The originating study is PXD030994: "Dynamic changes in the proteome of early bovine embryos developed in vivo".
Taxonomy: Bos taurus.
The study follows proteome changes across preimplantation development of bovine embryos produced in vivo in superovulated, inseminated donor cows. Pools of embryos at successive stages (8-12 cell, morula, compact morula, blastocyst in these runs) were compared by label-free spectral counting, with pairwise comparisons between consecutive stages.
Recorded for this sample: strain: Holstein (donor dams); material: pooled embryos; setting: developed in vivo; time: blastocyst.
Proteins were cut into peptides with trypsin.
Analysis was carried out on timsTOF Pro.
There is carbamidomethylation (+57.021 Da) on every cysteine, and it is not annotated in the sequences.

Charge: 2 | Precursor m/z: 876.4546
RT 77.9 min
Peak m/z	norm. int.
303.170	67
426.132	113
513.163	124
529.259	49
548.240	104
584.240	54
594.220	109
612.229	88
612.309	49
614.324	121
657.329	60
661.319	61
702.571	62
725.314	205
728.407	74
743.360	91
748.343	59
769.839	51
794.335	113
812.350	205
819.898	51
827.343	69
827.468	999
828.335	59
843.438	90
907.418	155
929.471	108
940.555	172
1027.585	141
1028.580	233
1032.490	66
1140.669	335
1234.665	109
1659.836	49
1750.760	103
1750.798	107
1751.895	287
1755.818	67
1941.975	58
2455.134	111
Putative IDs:
- M[+15.9949]YDSVLSLPAALQATR: good, 90%
Formula: C76H126N20O25S; Explained intensity: 62%; Cleavages seen: 6 of 15; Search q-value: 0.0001; From protein: Claudin-7 (CLDN7, Q3B7N4); Taxon: Bos taurus; Precursor neutral mass: 1750.895 Da; Order taken from the database: M1-D3, P9-R16
Fragment matches: 827.468 [y8], 940.555 [y9], 1027.585 [y10], 1140.669 [y11], 426.132 [b3], 513.163 [b4], 612.229 [b5], 725.314 [b6], 812.350 [b7], 594.220 [b5-H2O], 661.319 [b6-CH4SO], 748.343 [b7-CH4SO], 794.335 [b7-H2O], 907.418 [b8-H2O], 584.240 [a5], 1751.895 [prec]